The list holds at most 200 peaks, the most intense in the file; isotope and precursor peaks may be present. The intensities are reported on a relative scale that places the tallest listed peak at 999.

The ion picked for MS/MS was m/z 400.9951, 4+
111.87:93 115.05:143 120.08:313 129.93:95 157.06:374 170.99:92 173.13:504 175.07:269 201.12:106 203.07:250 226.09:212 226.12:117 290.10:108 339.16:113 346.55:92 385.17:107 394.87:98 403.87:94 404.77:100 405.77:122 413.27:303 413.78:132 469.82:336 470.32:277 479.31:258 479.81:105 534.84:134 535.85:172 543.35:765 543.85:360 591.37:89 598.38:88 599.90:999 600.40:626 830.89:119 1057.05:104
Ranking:
1. SDSILFIGRLVRPK (fairly confident, 90%)
Modified residues: none
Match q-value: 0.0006
From protein: Serpin H1 (SERPINH1, A0ABM5FVX0)
Taxon: Pogona vitticeps
Neutral mass: 1599.951 Da
Assignments: 120.08: Imm-F; 173.13: internal-SI-CO; 175.07: a2; 201.12: internal-SI; 203.07: b2; 290.10: b3; 385.17: b4-H2O; 404.77: y7-NH3++; 413.27: y7++; 413.78: y7++ M+1; 469.82: y8++; 470.32: y8++ M+1; 534.84: y9-NH3++; 543.35: y9++; 543.85: y9++ M+1; 591.37: y10-NH3++; 599.90: y10++; 600.40: y10++ M+1

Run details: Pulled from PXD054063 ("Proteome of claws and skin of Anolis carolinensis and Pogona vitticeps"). The study's record names Anolis carolinensis and Pogona vitticeps. Sample conditions: material: back skin. Digestion: trypsin. Instrument: Orbitrap Exploris 480, HCD.